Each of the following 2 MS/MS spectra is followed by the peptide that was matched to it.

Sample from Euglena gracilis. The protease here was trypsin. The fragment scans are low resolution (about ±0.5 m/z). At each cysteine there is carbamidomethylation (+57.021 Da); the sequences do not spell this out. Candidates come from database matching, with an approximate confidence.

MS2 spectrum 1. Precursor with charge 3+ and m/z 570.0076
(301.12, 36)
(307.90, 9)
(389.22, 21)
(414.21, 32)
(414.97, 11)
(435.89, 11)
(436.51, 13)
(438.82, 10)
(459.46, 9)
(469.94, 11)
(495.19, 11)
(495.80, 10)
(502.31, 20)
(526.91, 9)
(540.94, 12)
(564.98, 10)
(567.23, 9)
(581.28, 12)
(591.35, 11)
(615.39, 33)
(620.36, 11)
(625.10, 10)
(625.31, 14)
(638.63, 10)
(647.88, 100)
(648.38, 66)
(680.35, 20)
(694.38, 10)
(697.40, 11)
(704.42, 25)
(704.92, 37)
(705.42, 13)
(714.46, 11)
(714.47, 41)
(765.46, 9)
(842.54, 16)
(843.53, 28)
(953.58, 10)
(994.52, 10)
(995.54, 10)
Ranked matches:
1. SGGVLPNIQQVLLK[+114.0429]K, 98%
Assignments:
301.12	b(4)
389.22	y(2)
414.21	b(5)
502.31	y(3)
615.39	y(4)
625.31	b(7)
647.88	y(10)^2+
697.40	y(5)-17
704.92	y(11)^2+
714.47	y(5)
842.54	y(6)
953.58	y(7)-17
994.52	b(10)

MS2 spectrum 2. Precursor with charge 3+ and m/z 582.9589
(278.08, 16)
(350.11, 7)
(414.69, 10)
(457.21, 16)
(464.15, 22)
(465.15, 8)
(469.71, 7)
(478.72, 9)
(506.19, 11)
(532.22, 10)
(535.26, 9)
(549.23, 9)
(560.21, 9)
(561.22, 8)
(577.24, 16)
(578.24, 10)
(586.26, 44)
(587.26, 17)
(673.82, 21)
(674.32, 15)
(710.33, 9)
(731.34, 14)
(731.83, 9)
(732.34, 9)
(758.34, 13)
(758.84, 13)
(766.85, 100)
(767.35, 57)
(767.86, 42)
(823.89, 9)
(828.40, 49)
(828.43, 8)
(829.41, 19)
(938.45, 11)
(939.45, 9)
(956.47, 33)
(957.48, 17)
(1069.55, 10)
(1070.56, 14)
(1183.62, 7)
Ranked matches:
1. TLADYNIQK[+114.0429]ESTLH, 99%
Assignments:
414.69	y(6)^2+
457.21	y(4)
469.71	y(7)-18^2+
478.72	y(7)^2+
535.26	y(8)^2+
549.23	y(13)^3+
577.24	precursor-18^3+
586.26	y(5)
587.26	y(5) M+1
673.82	y(10)^2+
731.83	y(11)^2+
758.34	y(12)-17^2+ or y(12)-18^2+
766.85	y(12)^2+
823.89	y(13)^2+
828.40	y(6)
938.45	y(7)-18
956.47	y(7)
957.48	y(7) M+1
1069.55	y(8)
1183.62	y(9)